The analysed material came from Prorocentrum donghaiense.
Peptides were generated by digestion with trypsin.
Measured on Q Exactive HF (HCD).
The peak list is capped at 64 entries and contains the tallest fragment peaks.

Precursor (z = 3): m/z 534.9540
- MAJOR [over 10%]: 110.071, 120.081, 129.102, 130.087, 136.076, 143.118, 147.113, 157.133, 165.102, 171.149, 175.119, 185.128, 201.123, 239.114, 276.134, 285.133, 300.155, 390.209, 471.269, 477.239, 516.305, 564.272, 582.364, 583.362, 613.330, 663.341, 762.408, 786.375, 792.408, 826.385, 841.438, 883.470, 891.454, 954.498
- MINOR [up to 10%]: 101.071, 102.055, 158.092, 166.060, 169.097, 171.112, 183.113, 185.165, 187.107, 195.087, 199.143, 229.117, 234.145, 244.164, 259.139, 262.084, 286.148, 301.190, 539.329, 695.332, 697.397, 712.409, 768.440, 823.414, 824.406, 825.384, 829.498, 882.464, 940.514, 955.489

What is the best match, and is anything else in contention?
VDKAQAVEVVSSSQR
How sure: firm, 99%
Could also be: none

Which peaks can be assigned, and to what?
immonium Q 101.071
immonium E 102.055
y1-NH3 158.092
y1 175.119
a2 187.107
y2-NH3 286.148
internal-AVE 300.155
y3 390.209
y4 477.239
y5 564.272
b6 613.330
y6 663.341
y7 762.408
b8-NH3 824.406
b8 841.438
y8 891.454
b9 940.514

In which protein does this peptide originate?
PsbP C-terminal domain-containing protein (PCOR1329_LOCUS35069, A0ABN9T358, Prorocentrum cordatum), residues 195 to 209.